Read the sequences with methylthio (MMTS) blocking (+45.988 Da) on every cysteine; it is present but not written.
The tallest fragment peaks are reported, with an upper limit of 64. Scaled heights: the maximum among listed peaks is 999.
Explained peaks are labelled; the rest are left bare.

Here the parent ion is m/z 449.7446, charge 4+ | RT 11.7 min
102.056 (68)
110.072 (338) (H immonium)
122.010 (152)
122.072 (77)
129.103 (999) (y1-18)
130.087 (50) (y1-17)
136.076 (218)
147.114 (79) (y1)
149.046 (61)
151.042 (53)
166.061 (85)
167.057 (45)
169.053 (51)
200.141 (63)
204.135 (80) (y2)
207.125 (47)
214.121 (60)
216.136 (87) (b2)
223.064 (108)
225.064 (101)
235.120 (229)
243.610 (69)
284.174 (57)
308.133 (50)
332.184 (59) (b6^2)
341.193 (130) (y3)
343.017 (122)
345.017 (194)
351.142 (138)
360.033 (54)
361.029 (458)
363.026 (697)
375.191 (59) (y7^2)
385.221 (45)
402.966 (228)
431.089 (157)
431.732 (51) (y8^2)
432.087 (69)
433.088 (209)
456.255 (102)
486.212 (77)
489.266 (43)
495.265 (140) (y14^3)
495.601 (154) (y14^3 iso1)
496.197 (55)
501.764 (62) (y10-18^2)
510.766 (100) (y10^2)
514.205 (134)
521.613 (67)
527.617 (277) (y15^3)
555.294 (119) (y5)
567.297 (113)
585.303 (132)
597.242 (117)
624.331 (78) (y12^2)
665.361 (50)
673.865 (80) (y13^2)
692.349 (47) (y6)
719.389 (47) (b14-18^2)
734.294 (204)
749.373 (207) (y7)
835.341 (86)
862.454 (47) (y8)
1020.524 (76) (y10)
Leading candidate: SKPHVNIGTIGHVDHGK (very high)
Theoretical neutral mass: 1794.9489 Da; Precursor mass error: +0.2 ppm; Share of listed intensity explained: 40%; Bond coverage: 13 of 16; From protein: Elongation factor Tu, mitochondrial (TUF1, P02992); Residues: 45-61; Protein's organism: Saccharomyces cerevisiae

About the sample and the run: Source organism: Saccharomyces cerevisiae. Sample conditions: material: mitochondria; method: Orbitrap Exploris 480, DDA positive mode. The sample was digested using trypsin.